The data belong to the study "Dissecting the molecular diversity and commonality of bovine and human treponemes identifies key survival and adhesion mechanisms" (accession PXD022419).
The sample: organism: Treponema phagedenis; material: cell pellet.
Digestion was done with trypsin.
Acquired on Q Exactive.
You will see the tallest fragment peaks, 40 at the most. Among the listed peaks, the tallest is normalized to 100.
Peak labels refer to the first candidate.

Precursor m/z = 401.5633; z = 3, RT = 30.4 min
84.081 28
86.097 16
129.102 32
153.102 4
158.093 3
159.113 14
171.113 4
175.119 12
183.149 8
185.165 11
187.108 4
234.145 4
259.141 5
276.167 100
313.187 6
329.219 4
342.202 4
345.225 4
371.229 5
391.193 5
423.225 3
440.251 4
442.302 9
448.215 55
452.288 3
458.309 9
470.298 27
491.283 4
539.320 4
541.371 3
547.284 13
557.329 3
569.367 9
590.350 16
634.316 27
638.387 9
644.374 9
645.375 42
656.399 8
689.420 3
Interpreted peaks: 84.081 immonium K-17, 86.097 immonium L/I, 158.093 y1-17, 159.113 int VS-28, 175.119 y1, 187.108 int VS, 259.141 y2-17, 276.167 y2, 342.202 int IEV, 371.229 b3, 391.193 y3, 442.302 a4, 448.215 y4, 452.288 b4-18, 470.298 b4, 541.371 a5, 547.284 y5, 569.367 b5, 634.316 y6, 638.387 b6-18, 656.399 b6
What it could be:
1. KIEVVSVGDTR (confidence 99%)
Matched intensity: 67% | Bond coverage: 8 of 10 | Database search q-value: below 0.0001 | Residues the ladder does not order: K1-E3